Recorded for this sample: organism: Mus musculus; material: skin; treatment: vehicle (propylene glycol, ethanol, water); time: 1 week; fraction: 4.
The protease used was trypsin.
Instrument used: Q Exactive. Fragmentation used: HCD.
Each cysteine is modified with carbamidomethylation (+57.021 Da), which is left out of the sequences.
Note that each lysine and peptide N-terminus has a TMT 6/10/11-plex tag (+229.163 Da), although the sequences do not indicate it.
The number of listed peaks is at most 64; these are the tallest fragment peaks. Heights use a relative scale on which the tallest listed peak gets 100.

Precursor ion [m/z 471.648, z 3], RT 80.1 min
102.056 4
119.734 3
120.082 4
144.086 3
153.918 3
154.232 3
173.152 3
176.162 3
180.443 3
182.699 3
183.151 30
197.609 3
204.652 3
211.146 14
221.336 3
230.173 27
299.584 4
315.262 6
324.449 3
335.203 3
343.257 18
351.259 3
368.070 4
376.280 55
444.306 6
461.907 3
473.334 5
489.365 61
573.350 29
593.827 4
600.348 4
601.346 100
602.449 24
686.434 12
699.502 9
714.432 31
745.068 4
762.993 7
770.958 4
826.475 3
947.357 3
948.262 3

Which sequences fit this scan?
LEEIPLIK 0.99

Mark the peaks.
* 102.056 = imm(E)
* 183.151 = int IP-CO
* 211.146 = int IP
* 230.173 = whole tag
* 315.262 = a1
* 343.257 = b1
* 376.280 = y1
* 444.306 = a2
* 489.365 = y2
* 573.350 = a3
* 601.346 = b3
* 602.449 = y3
* 686.434 = a4
* 699.502 = y4
* 714.432 = b4

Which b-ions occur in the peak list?
b1, b3 and b4.

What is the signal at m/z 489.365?
At m/z 489.365 the ion is y2, which denotes the last 2 residues (IK), charge 1+.

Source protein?
Eukaryotic translation initiation factor 3 subunit A (Eif3a, P23116, Mus musculus), residues 704 to 711.